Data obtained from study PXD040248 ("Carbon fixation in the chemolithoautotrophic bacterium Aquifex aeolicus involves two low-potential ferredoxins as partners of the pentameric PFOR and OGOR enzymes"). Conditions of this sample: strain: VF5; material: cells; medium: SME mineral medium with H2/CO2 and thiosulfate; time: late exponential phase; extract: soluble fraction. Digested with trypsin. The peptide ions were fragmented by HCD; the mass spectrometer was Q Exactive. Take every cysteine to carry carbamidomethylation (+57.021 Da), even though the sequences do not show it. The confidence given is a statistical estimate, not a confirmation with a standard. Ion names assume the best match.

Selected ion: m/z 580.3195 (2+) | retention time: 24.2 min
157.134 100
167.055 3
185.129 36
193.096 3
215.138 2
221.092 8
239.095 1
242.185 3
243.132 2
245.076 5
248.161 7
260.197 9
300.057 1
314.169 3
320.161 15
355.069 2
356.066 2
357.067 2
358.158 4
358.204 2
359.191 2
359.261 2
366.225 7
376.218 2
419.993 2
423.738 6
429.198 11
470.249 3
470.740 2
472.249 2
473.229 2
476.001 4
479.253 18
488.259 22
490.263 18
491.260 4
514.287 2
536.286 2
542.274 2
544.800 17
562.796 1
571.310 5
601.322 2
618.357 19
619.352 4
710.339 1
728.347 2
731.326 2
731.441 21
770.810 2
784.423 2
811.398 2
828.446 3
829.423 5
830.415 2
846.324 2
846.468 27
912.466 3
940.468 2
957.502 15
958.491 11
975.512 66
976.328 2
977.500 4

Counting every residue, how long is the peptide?
The peptide is 10 residues long.

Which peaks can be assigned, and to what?
y2 +TK = 248.161, y3 +Q = 376.218, y4 +N = 490.263, y5 +K = 618.357, y6 +L = 731.441, y6(2+) = 366.225, y7 +D = 846.468, y7(2+) = 423.738, y8 +E = 975.512, y8(2+) = 488.259, y9(2+) +I = 544.800, b2 +AI = 185.129, b3 +E = 314.169, b4 +D = 429.198, b7 +LKN = 784.423, y3-NH3 = 359.191, y4-H2O = 472.249, y8-H2O = 957.502, y8-NH3 = 958.491, y8-H2O(2+) = 479.253, y9-NH3(2+) = 536.286, a2 = 157.134, precursor-H2O(2+) = 571.310, internal IE-CO = 215.138, internal LK = 242.185, internal IE = 243.132, internal ED = 245.076, internal IED = 358.158

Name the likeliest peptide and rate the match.
AIEDLKNQTK
How sure: very high

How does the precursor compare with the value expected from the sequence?
The deviation from the calculated m/z of 580.3195 is 0.0 ppm.

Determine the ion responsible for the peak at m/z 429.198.
The signal at m/z 429.198 is annotated b4: the first 4 residues (AIED), charge 1+.